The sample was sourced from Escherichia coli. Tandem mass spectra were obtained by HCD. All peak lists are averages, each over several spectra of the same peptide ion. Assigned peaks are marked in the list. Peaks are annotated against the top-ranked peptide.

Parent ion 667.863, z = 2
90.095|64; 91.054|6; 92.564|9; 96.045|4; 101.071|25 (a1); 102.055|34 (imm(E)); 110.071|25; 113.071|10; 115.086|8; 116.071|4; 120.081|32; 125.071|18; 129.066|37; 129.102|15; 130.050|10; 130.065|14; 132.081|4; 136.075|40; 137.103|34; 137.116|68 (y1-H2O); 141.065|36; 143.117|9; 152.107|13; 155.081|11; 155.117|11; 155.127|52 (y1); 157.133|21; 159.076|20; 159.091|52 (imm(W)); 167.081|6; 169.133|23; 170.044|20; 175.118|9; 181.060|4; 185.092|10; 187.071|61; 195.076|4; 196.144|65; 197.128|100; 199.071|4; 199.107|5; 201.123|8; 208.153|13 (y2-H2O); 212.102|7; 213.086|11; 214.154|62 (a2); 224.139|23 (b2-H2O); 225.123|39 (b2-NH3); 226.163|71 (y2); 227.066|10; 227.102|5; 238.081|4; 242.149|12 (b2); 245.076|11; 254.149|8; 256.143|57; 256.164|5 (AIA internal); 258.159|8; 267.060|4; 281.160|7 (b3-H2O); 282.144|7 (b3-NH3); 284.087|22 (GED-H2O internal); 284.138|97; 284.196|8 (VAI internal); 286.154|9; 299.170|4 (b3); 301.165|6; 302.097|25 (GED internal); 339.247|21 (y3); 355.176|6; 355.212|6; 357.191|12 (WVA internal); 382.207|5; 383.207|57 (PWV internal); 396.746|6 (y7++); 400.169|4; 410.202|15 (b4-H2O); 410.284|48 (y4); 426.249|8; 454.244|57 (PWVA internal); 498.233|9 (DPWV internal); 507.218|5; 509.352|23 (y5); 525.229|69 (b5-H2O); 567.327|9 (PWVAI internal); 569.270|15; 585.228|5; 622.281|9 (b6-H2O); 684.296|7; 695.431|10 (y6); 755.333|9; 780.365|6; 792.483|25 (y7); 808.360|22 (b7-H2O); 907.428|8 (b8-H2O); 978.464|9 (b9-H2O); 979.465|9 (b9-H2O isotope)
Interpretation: QLGEDPWVAIAK[Label:13C(6)15N(2)]
Est. probability: 0.99
Mods: a heavy SILAC label on K12
Theoretical neutral mass: 1333.7122 Da
Bond coverage: 9 of 11
Taxon: Escherichia coli